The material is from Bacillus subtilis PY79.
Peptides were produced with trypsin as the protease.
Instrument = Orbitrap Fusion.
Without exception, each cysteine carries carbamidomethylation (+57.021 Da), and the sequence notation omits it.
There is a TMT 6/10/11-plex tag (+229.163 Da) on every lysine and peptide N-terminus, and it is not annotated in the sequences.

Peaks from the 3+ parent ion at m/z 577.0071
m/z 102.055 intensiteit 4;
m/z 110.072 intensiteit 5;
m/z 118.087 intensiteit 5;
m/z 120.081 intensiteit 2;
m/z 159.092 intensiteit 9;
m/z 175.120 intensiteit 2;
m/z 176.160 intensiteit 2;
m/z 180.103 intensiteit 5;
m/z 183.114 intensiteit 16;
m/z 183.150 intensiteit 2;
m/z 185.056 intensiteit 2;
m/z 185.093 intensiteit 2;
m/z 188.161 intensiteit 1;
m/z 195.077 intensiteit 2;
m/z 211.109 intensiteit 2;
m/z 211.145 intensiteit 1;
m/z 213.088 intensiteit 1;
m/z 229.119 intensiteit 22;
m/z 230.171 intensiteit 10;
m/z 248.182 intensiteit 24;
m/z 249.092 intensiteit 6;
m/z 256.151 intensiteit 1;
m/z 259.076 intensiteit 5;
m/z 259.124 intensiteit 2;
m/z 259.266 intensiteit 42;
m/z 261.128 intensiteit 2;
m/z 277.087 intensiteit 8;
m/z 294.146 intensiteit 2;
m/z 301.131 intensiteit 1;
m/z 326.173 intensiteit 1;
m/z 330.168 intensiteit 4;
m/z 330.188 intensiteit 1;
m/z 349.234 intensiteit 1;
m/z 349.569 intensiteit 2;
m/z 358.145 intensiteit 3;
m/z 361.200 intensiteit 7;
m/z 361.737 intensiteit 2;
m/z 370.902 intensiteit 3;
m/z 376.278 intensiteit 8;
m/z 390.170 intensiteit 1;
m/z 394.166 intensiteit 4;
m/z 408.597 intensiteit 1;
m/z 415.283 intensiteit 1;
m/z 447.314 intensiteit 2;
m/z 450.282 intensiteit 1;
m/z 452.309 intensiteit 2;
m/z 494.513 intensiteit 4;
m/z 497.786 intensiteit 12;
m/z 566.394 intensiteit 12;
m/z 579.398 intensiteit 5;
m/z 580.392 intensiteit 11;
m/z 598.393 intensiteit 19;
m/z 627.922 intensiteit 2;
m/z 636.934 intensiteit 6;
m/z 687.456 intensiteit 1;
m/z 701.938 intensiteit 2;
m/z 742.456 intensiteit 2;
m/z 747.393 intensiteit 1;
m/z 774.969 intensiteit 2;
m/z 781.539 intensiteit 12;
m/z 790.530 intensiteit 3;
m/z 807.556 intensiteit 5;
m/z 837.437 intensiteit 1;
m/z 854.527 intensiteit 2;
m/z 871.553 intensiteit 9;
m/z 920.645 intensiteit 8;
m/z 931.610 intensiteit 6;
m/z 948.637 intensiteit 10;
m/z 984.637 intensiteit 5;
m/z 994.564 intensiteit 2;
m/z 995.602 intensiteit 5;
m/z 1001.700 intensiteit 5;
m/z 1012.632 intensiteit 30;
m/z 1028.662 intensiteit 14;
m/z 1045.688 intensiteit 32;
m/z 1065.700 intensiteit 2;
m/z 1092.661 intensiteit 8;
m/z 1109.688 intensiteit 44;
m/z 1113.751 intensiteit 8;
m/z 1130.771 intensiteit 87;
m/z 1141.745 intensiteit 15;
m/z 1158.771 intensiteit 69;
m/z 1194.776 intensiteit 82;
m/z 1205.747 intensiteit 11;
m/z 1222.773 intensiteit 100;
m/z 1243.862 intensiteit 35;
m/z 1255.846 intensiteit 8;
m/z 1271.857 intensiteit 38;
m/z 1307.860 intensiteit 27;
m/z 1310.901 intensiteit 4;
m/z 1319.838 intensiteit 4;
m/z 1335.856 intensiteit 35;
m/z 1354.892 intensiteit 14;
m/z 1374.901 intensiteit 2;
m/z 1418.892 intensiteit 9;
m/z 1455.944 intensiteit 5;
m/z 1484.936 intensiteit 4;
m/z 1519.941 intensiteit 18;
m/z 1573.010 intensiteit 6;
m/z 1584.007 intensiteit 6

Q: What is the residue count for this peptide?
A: Its length is 12 residues.

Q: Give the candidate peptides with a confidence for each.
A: RRPM(+15.99)ILPIIM(+15.99)EV
Certainty: 0.99

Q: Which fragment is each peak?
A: b8+ at 1222.773, a8+ at 1194.776, b8-CH4SO+ at 1158.771, b7+ at 1109.688, b9-CH4SO+ at 1271.857, b9+ at 1335.856, b7-CH4SO+ at 1045.688, b6+ at 1012.632, a9+ at 1307.860, y2-H2O+ at 229.119, b8-NH3+ at 1205.747, b6-CH4SO+ at 948.637, tag ion at 230.171, b10-CH4SO+ at 1418.892, b7-NH3+ at 1092.661, b6-NH3+ at 995.602, a6+ at 984.637, y1+ at 118.087, y3-CH4SO+ at 330.168, imm E at 102.055, y3+ at 394.166, b5++ at 450.282, int. IM(+15.99)E at 390.170

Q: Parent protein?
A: Ribonuclease J1 (rnjA, Q45493), residues 544 to 555.

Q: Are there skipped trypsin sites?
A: Missed cleavage count: 1; located after R1.

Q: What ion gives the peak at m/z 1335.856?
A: Ion b9+ is the peak at m/z 1335.856: the first 9 residues (RRPMILPII), charge 1+.